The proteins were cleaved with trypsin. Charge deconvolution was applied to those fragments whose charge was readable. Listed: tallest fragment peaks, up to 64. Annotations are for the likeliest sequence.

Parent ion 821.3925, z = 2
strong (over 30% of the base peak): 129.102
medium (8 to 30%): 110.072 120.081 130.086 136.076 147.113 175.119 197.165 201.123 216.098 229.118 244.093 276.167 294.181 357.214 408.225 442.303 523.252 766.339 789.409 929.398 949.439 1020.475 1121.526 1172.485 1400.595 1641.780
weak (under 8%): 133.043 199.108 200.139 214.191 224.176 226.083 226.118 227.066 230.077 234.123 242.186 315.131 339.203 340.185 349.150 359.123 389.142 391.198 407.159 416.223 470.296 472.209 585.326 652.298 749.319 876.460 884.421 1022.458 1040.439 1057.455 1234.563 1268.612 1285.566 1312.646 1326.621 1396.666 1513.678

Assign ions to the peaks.
147.113 is y1 +K, 294.181 is y2 +F, 408.225 is y3 +N, 523.252 is y4 +D, 652.298 is y5 +E, 766.339 is y6 +N, 929.398 is y7 +Y, 1057.455 is y8 +Q, 1172.485 is y9 +D, 1285.566 is y10 +I, 1400.595 is y11 +D, 1513.678 is y12 +I, 242.186 is b2 +KI, 357.214 is b3 +D, 470.296 is b4 +I, 585.326 is b5 +D, 876.460 is b7 +QY, 1234.563 is b10 +NED, 129.102 is y1-H2O, 130.086 is y1-NH3, 391.198 is y3-NH3, 749.319 is y6-NH3, 1040.439 is y8-NH3, 224.176 is b2-H2O, 339.203 is b3-H2O, 340.185 is b3-NH3, 214.191 is a2, 442.303 is a4, 1641.780 is prec, 201.123 is int(ID-CO), 216.098 is int(DQ-CO), 229.118 is int(ID), 230.077 is int(DN), 244.093 is int(DQ), 407.159 is int(DQY), 120.081 is immonium F, 136.076 is immonium Y

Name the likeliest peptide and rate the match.
* KIDIDQYNEDNFK [99%]

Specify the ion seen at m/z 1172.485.
At m/z 1172.485 the ion is y9, which denotes the last 9 residues (DQYNEDNFK), charge 1+.

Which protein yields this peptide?
Actin-related protein 2/3 complex subunit 5 (ARPC5, X4YSR2, Spodoptera frugiperda), residues 12 to 24 (not unique: other genes encoding it, 1).

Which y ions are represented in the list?
y1, y2, y3, y4, y5, y6, y7, y8, y9, y10, y11 and y12.

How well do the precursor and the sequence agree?
Error in ppm: +1.4 (calculated m/z 821.3914).